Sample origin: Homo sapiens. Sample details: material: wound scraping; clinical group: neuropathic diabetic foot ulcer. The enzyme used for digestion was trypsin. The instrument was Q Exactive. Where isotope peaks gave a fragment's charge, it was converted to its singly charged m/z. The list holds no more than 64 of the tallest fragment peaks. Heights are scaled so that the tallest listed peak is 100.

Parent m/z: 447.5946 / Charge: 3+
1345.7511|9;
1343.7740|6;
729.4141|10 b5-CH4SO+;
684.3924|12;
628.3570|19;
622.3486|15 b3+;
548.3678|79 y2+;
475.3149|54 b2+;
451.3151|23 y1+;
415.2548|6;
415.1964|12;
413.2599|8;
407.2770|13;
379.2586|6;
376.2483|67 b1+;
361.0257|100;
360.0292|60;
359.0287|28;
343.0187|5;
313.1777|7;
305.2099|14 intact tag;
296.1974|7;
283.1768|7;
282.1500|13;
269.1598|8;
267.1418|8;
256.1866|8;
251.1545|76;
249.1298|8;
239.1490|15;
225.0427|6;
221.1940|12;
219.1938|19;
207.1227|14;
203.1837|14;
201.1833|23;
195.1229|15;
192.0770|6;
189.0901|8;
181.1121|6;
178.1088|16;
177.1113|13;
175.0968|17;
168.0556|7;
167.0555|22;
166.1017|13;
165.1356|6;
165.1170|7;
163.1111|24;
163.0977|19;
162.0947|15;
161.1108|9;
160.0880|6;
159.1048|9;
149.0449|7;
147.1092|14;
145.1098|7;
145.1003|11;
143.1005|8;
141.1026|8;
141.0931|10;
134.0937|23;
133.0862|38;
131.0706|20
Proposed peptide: (itraq8)-AVM(ox)GNPK(itraq8) (very strong, 98%)
Mods: an iTRAQ 8-plex tag on the N-terminus, oxidation on M3 and an iTRAQ 8-plex tag on K7
Elemental formula: C44[13C]14H101N15[15N]2O16S
Monoisotopic mass: 1339.7743 Da
Error: -9.2 ppm
Explained intensity: 22%
Precursor neutral mass: 1339.762 Da
Cleavage: one end was not made by the enzyme
Residues the ladder does not order: G4-N5